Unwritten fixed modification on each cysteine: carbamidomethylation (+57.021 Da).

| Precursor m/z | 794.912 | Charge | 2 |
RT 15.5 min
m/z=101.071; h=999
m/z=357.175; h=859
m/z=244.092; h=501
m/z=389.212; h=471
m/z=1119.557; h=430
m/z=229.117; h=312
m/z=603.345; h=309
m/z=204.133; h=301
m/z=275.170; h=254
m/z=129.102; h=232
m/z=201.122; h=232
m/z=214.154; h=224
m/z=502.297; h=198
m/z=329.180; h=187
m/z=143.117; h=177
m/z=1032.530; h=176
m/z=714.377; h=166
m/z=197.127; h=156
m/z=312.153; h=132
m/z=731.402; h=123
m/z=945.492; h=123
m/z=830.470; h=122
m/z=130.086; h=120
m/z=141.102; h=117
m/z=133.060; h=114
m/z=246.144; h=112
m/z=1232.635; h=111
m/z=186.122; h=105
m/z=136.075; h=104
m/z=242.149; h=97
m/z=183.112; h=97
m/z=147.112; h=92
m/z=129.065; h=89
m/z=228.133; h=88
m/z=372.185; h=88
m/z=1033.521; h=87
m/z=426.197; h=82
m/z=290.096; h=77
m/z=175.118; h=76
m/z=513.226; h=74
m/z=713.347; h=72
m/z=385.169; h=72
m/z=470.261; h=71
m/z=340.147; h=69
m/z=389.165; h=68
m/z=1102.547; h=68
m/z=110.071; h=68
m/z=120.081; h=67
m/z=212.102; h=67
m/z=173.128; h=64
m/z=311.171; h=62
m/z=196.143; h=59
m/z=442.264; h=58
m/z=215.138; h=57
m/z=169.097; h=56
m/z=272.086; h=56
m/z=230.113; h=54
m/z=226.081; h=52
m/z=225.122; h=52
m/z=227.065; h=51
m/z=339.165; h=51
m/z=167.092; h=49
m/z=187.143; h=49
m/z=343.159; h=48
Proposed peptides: none found
Precursor neutral mass: 1587.809 Da

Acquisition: Proteins were cut into peptides with trypsin. Acquisition: HCD on Q Exactive HF.